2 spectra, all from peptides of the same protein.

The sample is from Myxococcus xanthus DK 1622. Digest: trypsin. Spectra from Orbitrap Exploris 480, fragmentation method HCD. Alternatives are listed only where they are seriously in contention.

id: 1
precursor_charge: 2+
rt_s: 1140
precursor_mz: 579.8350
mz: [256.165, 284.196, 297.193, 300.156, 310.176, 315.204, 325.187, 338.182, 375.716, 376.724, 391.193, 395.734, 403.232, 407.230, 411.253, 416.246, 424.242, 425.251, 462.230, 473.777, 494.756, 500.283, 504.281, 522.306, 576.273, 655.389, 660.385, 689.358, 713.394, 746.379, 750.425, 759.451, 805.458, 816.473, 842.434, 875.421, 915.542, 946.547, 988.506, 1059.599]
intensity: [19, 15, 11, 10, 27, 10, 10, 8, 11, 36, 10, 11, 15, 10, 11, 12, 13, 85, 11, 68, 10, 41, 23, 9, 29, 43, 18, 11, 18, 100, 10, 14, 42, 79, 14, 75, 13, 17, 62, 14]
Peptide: VGSVGVRPPPPP
Chance of being right: 99%
Matched peaks: 256.17 internal-VGV; 310.18 y3; 325.19 b4-H2O; 376.72 b8++; 407.23 y4; 416.25 b9-H2O++; 425.25 b9++; 473.78 b10++; 504.28 y5; 522.31 b11++; 655.39 b7; 660.39 y6; 759.45 y7; 816.47 y8; 915.54 y9; 946.55 b10; 1059.60 y11

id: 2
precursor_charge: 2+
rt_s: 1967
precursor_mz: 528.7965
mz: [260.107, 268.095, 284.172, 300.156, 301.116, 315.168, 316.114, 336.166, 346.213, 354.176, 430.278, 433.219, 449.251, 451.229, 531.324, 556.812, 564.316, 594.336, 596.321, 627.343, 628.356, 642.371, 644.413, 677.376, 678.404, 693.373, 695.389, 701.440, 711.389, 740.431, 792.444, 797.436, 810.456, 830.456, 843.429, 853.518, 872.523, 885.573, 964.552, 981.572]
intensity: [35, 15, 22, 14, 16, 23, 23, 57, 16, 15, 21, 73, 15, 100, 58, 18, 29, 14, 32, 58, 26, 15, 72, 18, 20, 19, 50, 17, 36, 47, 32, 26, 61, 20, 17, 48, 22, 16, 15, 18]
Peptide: FVVFLPHTP
Chance of being right: 99%
Matched peaks: 336.17 y3-H2O; 346.21 b3; 354.18 y3; 433.22 y4-H2O; 449.25 internal-LPHT; 451.23 y4; 564.32 y5; 693.37 y6-H2O; 711.39 y6; 792.44 y7-H2O; 810.46 y7

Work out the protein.
Response regulator/GGDEF domain protein (MXAN_5340, Q1D1I3).

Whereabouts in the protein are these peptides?
VGSVGVRPPPPP (125-136), FVVFLPHTP (455-463).

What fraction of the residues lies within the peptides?
They cover 4% of the protein, 21 of its 546 residues.